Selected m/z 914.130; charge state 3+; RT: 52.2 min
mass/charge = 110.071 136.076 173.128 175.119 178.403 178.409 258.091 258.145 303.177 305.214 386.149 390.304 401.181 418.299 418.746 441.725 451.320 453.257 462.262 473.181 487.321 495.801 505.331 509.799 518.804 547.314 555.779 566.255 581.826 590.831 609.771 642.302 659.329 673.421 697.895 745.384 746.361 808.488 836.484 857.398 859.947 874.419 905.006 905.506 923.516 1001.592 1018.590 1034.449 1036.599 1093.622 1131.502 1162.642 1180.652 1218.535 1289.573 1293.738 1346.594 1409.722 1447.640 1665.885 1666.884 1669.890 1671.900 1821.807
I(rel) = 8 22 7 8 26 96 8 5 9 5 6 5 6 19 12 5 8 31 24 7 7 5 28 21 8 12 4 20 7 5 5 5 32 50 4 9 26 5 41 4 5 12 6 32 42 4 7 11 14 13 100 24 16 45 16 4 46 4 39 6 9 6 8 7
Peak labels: [(175.119, "y_1"), (303.177, "y_2"), (659.329, "y_5"), (746.361, "y_6"), (874.419, "y_7"), (1034.449, "y_8"), (1131.502, "y_9"), (566.255, "y_9^2"), (1218.535, "y_10"), (609.771, "y_10^2"), (1289.573, "y_11"), (1346.594, "y_12"), (1447.640, "y_13"), (418.299, "b_1"), (505.331, "b_2"), (673.421, "b_4"), (836.484, "b_5"), (923.516, "b_6"), (1036.599, "b_7"), (1093.622, "b_8"), (1180.652, "b_9"), (1293.738, "b_10"), (642.302, "y_5-NH3"), (857.398, "y_7-NH3"), (487.321, "b_2-H2O"), (905.506, "b_6-H2O"), (1018.590, "b_7-H2O"), (1162.642, "b_9-H2O"), (390.304, "a_1"), (808.488, "a_5"), (258.091, "internal PC[+57.0215]"), (258.145, "internal SLG"), (386.149, "internal PC[+57.0215]Q"), (473.181, "internal SPC[+57.0215]Q"), (136.076, "Imm-Y"), (305.214, "tag ion")]
First choice: [+304.2071]-LSPAYSLGSLTGASPC[+57.0215]QSPC[+57.0215]VQR (0.99)
Modifications: a TMTpro tag on the N-terminus, carbamidomethylation on C16 and carbamidomethylation on C20; Chemical formula: C110[13C]7H191N31[15N]2O38S2; Intensity explained: 68%; Bond coverage: 19 of 22; Source protein: Pleckstrin homology-like domain family B member 1 (PHLDB1, Q86UU1); Neutral mass: 2739.368 Da; Order not shown by the fragments: P3-A4, P19-V21

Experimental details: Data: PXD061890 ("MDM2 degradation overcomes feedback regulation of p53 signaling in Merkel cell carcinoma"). The material is from Homo sapiens. Enzyme: trypsin. These are HCD spectra acquired on Orbitrap Fusion Lumos.